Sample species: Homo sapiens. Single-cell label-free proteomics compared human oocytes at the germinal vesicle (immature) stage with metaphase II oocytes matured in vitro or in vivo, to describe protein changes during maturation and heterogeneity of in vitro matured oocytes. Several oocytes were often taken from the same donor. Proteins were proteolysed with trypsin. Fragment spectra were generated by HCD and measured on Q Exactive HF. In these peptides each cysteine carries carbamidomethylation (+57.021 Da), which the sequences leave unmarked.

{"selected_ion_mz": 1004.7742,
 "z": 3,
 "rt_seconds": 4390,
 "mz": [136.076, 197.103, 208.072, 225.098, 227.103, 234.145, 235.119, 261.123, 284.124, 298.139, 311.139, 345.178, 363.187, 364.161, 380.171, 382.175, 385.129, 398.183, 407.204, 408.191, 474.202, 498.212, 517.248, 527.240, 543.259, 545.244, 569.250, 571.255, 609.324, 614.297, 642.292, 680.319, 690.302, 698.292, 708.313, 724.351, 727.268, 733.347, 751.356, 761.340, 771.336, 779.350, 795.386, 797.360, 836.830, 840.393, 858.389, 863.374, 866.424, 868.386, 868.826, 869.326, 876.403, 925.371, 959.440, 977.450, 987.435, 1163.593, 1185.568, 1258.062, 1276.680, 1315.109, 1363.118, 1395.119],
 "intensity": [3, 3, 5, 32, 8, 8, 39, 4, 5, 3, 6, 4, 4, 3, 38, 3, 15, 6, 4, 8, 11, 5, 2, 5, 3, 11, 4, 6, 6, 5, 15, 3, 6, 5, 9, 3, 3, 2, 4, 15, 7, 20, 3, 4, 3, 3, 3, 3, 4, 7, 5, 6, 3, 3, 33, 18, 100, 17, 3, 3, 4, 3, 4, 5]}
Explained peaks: 234.145 [y2], 363.187 [y3], 609.324 [y5], 724.351 [y6], 795.386 [y7], 866.424 [y8], 1163.593 [y11], 1276.680 [y12], 225.098 [b2], 385.129 [b3], 498.212 [b4], 569.250 [b5], 698.292 [b6], 797.360 [b7], 868.826 [b15++], 345.178 [y3-H2O], 779.350 [b7-H2O], 197.103 [a2], 284.124 [int(PAD)], 474.202 [int(CIAE)], 869.326 [b15++ iso1]
Hits:
1. SHCIAEVENDEMPADLPSLAADFVESK and a potassium ion in place of a proton (+37.956 Da), position not fixed by the fragments: fairly confident
Protein's organism: Homo sapiens
Neutral mass: 3011.301 Da